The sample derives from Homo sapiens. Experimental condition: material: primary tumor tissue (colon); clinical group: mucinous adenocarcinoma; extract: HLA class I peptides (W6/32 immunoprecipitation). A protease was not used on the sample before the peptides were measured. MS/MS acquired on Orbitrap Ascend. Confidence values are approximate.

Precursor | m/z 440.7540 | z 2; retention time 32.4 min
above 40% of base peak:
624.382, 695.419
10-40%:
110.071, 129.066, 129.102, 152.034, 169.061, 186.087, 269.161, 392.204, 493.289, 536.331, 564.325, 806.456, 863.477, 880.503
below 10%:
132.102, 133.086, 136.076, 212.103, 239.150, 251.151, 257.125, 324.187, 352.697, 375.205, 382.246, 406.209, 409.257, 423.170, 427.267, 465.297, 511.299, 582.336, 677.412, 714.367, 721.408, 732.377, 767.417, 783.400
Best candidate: GQAGGKLHI - 99%
Formula: C38H65N13O11
Bond coverage: 5 of 8
Source protein: Clathrin heavy chain 1 (CLTC, Q00610)
Position in protein: 222-230
Protein's organism: Homo sapiens
Measured neutral mass: 879.493 Da
Ion assignments: {"132.102": "y1 +I", "269.161": "y2 +H", "382.246": "y3 +L", "624.382": "y6 +GGK", "695.419": "y7 +A", "186.087": "b2 +GQ", "257.125": "b3 +A", "375.205": "b8(2+)", "251.151": "y2-H2O", "806.456": "y8-NH3", "169.061": "b2-NH3", "732.377": "b8-NH3", "880.503": "p", "129.066": "internal-AG", "110.071": "imm(H)"}